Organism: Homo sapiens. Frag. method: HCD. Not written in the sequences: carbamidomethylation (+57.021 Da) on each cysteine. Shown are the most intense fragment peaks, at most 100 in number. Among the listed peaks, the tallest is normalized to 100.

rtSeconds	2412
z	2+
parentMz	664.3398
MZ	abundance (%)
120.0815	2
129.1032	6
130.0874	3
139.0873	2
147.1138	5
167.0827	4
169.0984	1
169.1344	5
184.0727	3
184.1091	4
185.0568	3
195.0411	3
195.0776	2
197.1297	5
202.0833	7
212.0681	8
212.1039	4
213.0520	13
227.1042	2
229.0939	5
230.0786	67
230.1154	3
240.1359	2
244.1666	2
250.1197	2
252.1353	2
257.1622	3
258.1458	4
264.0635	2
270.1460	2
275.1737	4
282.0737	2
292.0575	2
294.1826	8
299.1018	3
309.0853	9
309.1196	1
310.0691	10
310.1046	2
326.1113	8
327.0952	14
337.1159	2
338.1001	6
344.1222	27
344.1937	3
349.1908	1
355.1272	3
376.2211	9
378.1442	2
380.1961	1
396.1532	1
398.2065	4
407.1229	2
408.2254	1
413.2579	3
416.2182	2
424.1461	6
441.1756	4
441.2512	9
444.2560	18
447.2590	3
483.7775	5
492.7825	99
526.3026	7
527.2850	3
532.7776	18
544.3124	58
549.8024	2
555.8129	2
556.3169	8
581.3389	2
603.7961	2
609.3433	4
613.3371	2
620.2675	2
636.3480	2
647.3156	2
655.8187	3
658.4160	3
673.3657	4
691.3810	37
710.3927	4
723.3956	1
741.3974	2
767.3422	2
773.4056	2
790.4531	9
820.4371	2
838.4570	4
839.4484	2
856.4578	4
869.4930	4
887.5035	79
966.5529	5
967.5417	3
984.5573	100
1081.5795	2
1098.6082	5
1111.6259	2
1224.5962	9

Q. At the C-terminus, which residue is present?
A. The residue is lysine (K).

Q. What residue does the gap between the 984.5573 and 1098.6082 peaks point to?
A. The peaks are 114.0509 apart, matching asparagine (N) with residue mass 114.0429.

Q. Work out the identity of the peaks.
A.
F immonium 120.0815
y1-H2O 129.1032
y1-NH3 130.0874
y1 147.1138
internal PA 169.0984
internal PV-CO 169.1344
internal NP-CO 184.1091
internal PV 197.1297
a2 202.0833
b2-H2O 212.0681
internal NP 212.1039
b2-NH3 213.0520
b2 230.0786
internal TQ 230.1154
internal PAT-H2O 252.1353
y2-H2O 257.1622
y2-NH3 258.1458
internal PAT 270.1460
y2 275.1737
internal PPV 294.1826
b3-H2O 326.1113
b3-NH3 327.0952
b3 344.1222
y3 376.2211
internal PATQ 398.2065
internal NPPV 408.2254
b4-NH3 424.1461
b4 441.1756
internal PPVF 441.2512
y8++ 444.2560
y4 447.2590
y9-H2O++ 483.7775
y9++ 492.7825
y5-H2O 526.3026
y5-NH3 527.2850
y5 544.3124
y10++ 549.8024
internal PPVFPA 609.3433
internal PVFPAT 613.3371
b6-NH3 620.2675
y6-H2O 673.3657
y6 691.3810
b7-NH3 767.3422
y7 790.4531
y8-H2O 869.4930
y8 887.5035
y9-H2O 966.5529
y9 984.5573
y10-NH3 1081.5795
y10 1098.6082

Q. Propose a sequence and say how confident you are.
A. NDNPPVFPATQK
Match confidence: very high